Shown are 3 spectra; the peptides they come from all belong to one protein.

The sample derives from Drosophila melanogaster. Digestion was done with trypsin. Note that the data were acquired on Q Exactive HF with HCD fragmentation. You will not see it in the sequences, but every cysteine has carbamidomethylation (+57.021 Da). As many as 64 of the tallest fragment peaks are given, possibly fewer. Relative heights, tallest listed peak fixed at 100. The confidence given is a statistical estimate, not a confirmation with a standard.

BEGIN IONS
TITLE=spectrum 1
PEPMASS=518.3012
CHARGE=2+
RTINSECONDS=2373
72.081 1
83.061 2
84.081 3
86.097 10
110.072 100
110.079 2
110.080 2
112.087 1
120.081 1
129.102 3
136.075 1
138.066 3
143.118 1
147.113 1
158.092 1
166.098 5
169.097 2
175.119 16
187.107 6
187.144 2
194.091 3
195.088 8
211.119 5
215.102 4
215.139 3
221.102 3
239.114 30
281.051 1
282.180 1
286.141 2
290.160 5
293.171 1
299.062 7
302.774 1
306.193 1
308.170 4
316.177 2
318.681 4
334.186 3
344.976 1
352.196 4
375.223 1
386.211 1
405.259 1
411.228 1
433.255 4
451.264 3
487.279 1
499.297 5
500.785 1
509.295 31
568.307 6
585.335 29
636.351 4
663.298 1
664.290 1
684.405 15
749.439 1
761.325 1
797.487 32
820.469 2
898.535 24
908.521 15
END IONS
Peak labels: 72.08: imm(V) | 86.10: imm(L/I) | 110.07: imm(H) | 112.09: imm(R-17) | 158.09: y1-17 | 169.10: internal-PA | 175.12: y1 | 187.14: internal-TI-28 | 211.12: a2 | 215.14: internal-TI | 221.10: b2-18 | 239.11: b2 | 282.18: internal-PAL | 293.17: y5^2 | 334.19: b3-18 | 352.20: b3 | 433.26: b4-18 | 451.26: b4 | 509.30: p-18^2 | 568.31: y5-17 | 585.34: y5 | 684.41: y6 | 797.49: y7 | 898.54: y8
Ranked matches:
- HTIVPALER | 0.99

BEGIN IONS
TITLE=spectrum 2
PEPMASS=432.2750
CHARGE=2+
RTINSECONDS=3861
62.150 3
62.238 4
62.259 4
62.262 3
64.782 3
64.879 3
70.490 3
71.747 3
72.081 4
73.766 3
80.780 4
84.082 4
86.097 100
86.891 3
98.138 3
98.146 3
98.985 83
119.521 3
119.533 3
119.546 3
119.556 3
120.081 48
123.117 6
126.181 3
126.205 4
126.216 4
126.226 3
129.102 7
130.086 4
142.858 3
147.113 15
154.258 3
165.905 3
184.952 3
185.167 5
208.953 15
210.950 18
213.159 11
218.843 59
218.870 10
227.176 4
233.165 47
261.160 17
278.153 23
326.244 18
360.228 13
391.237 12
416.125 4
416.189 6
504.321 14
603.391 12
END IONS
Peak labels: 72.08: imm(V) | 84.08: imm(K-17) | 86.10: imm(L/I) | 120.08: imm(F) | 129.10: y1-18 | 130.09: y1-17 | 147.11: y1 | 185.17: internal-VL-28 | 213.16: internal-VL | 227.18: internal-LL | 233.17: a2 | 261.16: b2 | 278.15: y2 | 326.24: internal-VLL | 360.23: b3 | 391.24: y3 | 504.32: y4 | 603.39: y5
Ranked matches:
- LFVLLMK | 0.99

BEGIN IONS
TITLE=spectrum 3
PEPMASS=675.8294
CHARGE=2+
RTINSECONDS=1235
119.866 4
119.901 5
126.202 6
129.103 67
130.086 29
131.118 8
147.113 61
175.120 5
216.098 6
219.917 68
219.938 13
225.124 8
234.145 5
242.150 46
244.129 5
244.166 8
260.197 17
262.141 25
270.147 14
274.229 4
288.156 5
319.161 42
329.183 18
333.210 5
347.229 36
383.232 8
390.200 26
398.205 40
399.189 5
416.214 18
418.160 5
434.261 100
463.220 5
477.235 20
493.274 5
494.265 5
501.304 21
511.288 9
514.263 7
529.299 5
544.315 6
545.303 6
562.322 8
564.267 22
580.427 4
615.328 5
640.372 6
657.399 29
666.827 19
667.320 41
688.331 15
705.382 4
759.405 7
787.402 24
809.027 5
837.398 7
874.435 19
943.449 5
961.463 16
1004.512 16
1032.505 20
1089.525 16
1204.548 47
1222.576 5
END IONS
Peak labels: 129.10: y1-18 | 130.09: y1-17 | 147.11: y1 | 216.10: internal-SAG | 244.13: y2-18 | 262.14: y2 | 319.16: y3 | 390.20: y4 | 477.24: y5 | 514.26: b4 | 564.27: y6 | 666.83: p-18^2 | 667.32: p-17^2 | 688.33: b6 | 759.41: a7 | 787.40: b7 | 837.40: y9 | 874.44: b8 | 943.45: b9-18 | 961.46: b9 | 1004.51: a10 | 1032.51: b10 | 1089.53: b11 | 1204.55: b12
Ranked matches:
- REVESSVSSAGDK | 0.99

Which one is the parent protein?
Proline dehydrogenase 1, mitochondrial (slgA, Q04499).

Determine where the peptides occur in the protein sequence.
LFVLLMK (167-173), HTIVPALER (187-195), REVESSVSSAGDK (221-233).

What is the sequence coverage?
4% of the protein: 29 of 681 residues.